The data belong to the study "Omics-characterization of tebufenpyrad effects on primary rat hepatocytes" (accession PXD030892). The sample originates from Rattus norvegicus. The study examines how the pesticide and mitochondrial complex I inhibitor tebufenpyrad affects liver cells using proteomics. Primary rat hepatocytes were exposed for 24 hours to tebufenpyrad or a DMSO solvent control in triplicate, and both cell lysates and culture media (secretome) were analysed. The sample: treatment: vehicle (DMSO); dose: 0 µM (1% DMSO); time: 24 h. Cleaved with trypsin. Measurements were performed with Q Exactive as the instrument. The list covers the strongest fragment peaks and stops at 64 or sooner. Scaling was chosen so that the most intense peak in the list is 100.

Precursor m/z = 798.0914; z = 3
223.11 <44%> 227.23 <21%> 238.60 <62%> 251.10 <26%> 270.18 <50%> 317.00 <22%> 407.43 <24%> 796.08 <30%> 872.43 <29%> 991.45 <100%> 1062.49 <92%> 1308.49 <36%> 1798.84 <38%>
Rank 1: SYIQLELVLGTLAC[Carbamidomethyl]GQTQEIR
Assignment confidence: low
Precursor neutral mass: 2391.252 Da
Assigned peaks: 223.11 (a2) | 251.10 (b2) | 270.18 (int. VLG) | 991.45 (y8) | 1062.49 (y9)